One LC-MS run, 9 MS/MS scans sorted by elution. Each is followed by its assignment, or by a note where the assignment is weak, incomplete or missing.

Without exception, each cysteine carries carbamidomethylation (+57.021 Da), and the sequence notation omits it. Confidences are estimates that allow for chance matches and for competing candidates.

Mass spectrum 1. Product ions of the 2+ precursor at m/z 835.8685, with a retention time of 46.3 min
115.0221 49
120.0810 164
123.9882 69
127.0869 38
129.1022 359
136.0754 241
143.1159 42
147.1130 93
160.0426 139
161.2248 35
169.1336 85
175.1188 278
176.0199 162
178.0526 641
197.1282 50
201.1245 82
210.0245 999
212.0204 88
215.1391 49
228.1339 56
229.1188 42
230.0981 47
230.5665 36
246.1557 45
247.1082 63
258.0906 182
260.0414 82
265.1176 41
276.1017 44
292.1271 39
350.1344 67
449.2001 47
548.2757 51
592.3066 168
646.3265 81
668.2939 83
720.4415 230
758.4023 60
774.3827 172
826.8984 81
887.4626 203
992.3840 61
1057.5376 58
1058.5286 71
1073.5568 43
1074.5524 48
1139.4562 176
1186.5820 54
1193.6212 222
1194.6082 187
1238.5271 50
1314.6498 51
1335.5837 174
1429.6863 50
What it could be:
- AMSCM(ox)WLQGQNTAR via the M+1 peak (confidence 75%)
- AM(ox)SCMWLQGQNTAR via the M+1 peak (confidence 10%)
Fragment matches (best match): 175.1188 -> y1; 246.1557 -> y2; 646.3265 -> y6; 774.3827 -> y7; 887.4626 -> y8; 1073.5568 -> y9; 1074.5524 -> y9 M+1

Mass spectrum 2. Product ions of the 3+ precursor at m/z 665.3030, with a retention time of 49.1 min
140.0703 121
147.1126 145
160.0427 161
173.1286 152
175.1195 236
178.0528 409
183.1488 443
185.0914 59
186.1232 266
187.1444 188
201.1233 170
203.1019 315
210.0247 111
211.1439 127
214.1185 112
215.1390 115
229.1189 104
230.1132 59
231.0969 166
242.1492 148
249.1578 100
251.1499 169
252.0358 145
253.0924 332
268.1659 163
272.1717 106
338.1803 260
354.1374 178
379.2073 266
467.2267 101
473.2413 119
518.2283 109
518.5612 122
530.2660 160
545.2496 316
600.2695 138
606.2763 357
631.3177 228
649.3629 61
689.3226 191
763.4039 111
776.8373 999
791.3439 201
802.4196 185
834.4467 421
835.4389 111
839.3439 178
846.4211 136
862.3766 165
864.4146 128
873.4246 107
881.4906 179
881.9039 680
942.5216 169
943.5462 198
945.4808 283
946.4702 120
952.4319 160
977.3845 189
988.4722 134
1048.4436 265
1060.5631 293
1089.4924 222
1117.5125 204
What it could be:
- TEPIPEDMREQAEEYR via the M+1 peak (confidence 90%)
Fragment matches: 175.1195 -> y1; 338.1803 -> y2; 467.2267 -> y3; 606.2763 -> y9^2; 776.8373 -> y12^2; 881.9039 -> y14^2; 231.0969 -> b2; 203.1019 -> a2; 545.2496 -> internal-MREQ

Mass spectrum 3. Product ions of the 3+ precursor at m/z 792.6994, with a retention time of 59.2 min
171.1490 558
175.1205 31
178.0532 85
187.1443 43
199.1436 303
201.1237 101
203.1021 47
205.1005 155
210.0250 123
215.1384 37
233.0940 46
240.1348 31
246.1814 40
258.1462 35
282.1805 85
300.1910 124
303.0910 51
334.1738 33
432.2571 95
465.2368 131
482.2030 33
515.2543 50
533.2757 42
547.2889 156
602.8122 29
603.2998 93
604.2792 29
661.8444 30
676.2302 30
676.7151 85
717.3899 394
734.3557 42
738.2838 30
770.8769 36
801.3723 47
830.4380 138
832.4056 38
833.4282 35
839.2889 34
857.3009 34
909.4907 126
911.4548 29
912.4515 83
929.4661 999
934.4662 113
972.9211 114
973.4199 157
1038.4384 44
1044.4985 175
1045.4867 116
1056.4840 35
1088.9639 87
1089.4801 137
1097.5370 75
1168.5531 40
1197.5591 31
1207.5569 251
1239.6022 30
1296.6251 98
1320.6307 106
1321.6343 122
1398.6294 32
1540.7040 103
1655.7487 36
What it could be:
- VVTMSDSDGYIYDPDGIDREK via the M+1 peak (confidence 99%)
Fragment matches: 432.2571 -> y3; 547.2889 -> y4; 717.3899 -> y6; 832.4056 -> y7; 929.4661 -> y8; 465.2368 -> y8^2; 1044.4985 -> y9; 1207.5569 -> y10; 604.2792 -> y10^2; 1320.6307 -> y11; 1540.7040 -> y13; 770.8769 -> y13^2; 1655.7487 -> y14; 972.9211 -> y17^2; 1038.4384 -> y18^2; 1088.9639 -> y19^2; 199.1436 -> b2; 300.1910 -> b3; 258.1462 -> y2-18; 911.4548 -> y8-18; 912.4515 -> y8-17; 282.1805 -> b3-18; 171.1490 -> a2; 201.1237 -> internal-VT; 205.1005 -> internal-TM-28; 233.0940 -> internal-TM; 334.1738 -> internal-GYI; 973.4199 -> y17^2 M+1; 1321.6343 -> y11 M+1

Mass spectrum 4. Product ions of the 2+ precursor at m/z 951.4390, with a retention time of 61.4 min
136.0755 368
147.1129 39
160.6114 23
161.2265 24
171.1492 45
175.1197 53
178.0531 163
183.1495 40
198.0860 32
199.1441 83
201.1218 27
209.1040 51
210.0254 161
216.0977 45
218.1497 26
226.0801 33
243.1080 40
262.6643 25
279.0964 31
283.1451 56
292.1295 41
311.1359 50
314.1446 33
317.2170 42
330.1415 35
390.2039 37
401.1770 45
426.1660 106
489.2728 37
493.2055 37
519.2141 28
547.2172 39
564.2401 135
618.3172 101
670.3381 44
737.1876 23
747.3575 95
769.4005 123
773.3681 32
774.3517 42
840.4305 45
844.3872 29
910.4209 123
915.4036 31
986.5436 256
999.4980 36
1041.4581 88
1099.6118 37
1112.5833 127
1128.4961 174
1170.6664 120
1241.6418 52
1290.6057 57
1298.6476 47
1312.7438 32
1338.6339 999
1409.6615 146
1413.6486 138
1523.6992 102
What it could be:
- YSQNAPLTMYDEVNT(fo)K (confidence 85%)
Fragment matches: 147.1129 -> y1; 390.2039 -> y3; 489.2728 -> y4; 618.3172 -> y5; 1128.4961 -> y9; 1338.6339 -> y11; 1409.6615 -> y12; 1523.6992 -> y13; 493.2055 -> b4; 564.2401 -> b5; 547.2172 -> b5-17; 216.0977 -> internal-SQ; 243.1080 -> internal-QN; 279.0964 -> internal-YD; 314.1446 -> internal-QNA; 330.1415 -> internal-SQN; 401.1770 -> internal-SQNA; 136.0755 -> Y immonium

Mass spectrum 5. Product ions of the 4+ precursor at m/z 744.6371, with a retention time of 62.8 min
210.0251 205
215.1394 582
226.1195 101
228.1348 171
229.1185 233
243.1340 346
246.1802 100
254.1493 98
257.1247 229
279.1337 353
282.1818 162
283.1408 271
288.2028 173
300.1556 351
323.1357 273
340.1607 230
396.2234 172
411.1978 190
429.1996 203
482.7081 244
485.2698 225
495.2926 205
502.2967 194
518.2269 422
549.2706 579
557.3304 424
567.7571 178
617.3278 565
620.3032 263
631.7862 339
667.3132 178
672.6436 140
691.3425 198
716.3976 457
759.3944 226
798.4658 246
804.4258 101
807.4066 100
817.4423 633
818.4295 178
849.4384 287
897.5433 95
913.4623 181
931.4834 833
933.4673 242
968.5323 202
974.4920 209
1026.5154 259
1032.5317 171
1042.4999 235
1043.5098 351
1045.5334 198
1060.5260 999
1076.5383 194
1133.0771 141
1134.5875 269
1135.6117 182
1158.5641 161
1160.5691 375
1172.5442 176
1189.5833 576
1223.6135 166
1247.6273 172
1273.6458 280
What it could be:
- ANATAPAINVIENEKDYKVELAAPGM(ox)TK via the M+1 peak (confidence 70%)
- ANATAPAINVIENEKDYKVELAAP(ox)GMTK via the M+1 peak (confidence 15%)
Fragment matches (best match): 549.2706 -> y5; 620.3032 -> y6; 691.3425 -> y7; 804.4258 -> y8; 933.4673 -> y9; 1032.5317 -> y10; 1026.5154 -> y18^2; 1133.0771 -> y20^2; 1273.6458 -> y23^2; 849.4384 -> y23^3; 257.1247 -> b3; 485.2698 -> y5-64; 968.5323 -> y10-64; 340.1607 -> b4-18; 411.1978 -> b5-18; 807.4066 -> b9-17

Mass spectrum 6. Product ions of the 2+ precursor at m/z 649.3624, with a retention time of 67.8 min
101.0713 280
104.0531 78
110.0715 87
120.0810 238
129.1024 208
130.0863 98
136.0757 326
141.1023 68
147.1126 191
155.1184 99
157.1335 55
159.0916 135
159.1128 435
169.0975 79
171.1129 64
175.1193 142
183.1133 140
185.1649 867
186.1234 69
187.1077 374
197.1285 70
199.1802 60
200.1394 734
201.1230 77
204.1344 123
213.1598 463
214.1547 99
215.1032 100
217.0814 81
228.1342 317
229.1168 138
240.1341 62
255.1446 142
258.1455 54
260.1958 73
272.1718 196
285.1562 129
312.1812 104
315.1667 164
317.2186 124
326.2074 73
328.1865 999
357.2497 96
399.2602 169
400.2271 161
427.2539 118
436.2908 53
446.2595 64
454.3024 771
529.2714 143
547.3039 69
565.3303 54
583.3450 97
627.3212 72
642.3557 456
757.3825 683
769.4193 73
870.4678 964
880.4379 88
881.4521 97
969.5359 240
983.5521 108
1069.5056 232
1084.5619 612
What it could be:
- VLDVIDLEQPR via the M+1 peak (confidence 90%)
Fragment matches: 175.1193 -> y1; 272.1718 -> y2; 400.2271 -> y3; 529.2714 -> y4; 642.3557 -> y5; 757.3825 -> y6; 870.4678 -> y7; 969.5359 -> y8; 1084.5619 -> y9; 213.1598 -> b2; 328.1865 -> b3; 427.2539 -> b4; 255.1446 -> y2-17; 185.1649 -> a2; 399.2602 -> a4; 187.1077 -> internal-DV-28; 201.1230 -> internal-LD-28; 215.1032 -> internal-DV; 229.1168 -> internal-LD; 101.0713 -> Q immonium

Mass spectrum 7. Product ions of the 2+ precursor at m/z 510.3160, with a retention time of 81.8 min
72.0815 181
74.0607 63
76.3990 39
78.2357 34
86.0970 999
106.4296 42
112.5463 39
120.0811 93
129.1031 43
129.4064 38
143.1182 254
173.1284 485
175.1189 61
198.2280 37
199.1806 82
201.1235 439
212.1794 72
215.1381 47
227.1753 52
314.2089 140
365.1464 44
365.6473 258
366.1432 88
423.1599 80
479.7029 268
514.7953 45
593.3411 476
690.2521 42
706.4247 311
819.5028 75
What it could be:
- SLLLGFITR (confidence 98%)
Fragment matches: 175.1189 -> y1; 593.3411 -> y5; 706.4247 -> y6; 819.5028 -> y7; 201.1235 -> b2; 314.2089 -> b3; 173.1284 -> a2; 199.1806 -> internal-LL-28; 215.1381 -> internal-IT; 227.1753 -> internal-LL; 74.0607 -> T immonium; 86.0970 -> L/I immonium; 120.0811 -> F immonium

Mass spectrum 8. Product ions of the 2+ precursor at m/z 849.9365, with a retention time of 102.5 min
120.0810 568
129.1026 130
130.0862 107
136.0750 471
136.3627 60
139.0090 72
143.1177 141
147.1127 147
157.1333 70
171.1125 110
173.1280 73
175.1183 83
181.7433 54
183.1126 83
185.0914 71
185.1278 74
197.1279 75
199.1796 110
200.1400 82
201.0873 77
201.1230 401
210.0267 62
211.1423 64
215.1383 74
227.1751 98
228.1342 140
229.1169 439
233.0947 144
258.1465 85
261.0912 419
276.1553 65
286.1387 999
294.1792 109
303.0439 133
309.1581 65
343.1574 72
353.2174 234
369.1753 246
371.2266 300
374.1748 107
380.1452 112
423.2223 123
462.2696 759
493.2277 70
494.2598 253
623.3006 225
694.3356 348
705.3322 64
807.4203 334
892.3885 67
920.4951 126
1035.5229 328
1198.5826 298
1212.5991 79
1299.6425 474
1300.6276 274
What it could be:
- IDGLTYDIIAEAFEK via the M+1 peak (confidence 99%)
Fragment matches: 147.1127 -> y1; 276.1553 -> y2; 423.2223 -> y3; 494.2598 -> y4; 623.3006 -> y5; 694.3356 -> y6; 807.4203 -> y7; 920.4951 -> y8; 1035.5229 -> y9; 1198.5826 -> y10; 1299.6425 -> y11; 229.1169 -> b2; 286.1387 -> b3; 129.1026 -> y1-18; 130.0862 -> y1-17; 201.1230 -> a2; 258.1465 -> a3; 143.1177 -> internal-GL-28; 157.1333 -> internal-IA-28; 171.1125 -> internal-GL; 185.1278 -> internal-IA; 197.1279 -> internal-LT-18; 199.1796 -> internal-II-28; 201.0873 -> internal-AE; 215.1383 -> internal-LT; 227.1751 -> internal-II; 380.1452 -> internal-TYD; 493.2277 -> internal-LTYD; 120.0810 -> F immonium; 136.0750 -> Y immonium

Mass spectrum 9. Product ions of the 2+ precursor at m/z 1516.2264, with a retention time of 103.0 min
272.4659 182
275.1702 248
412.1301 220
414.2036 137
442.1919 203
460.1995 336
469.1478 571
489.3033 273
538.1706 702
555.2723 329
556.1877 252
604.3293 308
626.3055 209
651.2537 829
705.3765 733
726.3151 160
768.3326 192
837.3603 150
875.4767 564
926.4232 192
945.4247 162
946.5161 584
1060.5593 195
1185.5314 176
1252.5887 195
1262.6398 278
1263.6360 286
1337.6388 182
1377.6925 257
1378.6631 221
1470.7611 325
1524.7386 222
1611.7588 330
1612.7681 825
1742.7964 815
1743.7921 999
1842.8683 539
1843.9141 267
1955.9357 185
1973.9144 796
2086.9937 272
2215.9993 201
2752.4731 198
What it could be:
- TVGSDIANGEIMVMSFDTTN(deam)AGLTDTLAGK via the M+1 peak (confidence 90%)
Fragment matches: 275.1702 -> y3; 489.3033 -> y5; 604.3293 -> y6; 705.3765 -> y7; 875.4767 -> y9; 946.5161 -> y10; 1263.6360 -> y13; 1378.6631 -> y14; 1612.7681 -> y16; 1743.7921 -> y17; 1842.8683 -> y18; 1973.9144 -> y19; 2086.9937 -> y20; 460.1995 -> b5; 1185.5314 -> y23-17^2; 442.1919 -> b5-18; 555.2723 -> b6-18; 626.3055 -> b7-18; 926.4232 -> b10-18

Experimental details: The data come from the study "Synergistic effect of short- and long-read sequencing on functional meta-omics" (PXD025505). The study compares short-read, long-read and hybrid metagenomic assemblies for gene and protein prediction. For one human fecal sample from a healthy volunteer, metatranscriptomic and metaproteomic data were used to check the metagenome-based protein predictions. The single metaproteomic run is searched against the predicted protein databases. Sample conditions: organism: human gut metagenome; material: feces; clinical group: healthy; extract: protein fraction from sequential DNA/RNA/protein extraction, in-gel tryptic digest. Digestion of the proteins employed trypsin. Acquisition was done on Q Exactive HF.